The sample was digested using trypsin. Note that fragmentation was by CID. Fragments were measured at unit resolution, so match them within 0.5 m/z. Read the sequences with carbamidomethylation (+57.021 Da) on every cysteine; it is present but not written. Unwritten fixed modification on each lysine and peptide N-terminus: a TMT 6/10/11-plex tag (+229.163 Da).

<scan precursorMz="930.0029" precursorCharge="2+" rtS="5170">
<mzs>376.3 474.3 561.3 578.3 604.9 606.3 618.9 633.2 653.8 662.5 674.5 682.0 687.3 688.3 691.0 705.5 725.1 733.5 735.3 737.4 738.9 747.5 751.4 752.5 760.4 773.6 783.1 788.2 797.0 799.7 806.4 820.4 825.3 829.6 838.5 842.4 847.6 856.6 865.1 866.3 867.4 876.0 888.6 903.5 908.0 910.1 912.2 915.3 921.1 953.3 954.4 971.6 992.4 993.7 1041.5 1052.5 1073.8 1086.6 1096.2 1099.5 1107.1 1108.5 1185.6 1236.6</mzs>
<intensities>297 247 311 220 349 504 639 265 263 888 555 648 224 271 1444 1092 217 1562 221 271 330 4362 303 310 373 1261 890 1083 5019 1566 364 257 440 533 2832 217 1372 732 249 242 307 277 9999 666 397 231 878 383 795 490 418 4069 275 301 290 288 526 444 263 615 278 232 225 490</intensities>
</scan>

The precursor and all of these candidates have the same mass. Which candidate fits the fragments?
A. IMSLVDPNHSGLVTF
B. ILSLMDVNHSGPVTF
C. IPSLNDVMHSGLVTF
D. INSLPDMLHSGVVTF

Option A.

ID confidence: high, 99%
Identified fragments:
888.6,b6
797.0,b13^2+
747.5,b12^2+
971.6,y9
838.5,b14-H2O^2+
691.0,b11^2+
847.6,b14^2+
773.6,b5
788.2,b13-H2O^2+
662.5,b10^2+
856.6,y8-H2O
674.5,b4
1086.6,y10
474.3,b2
1185.6,y11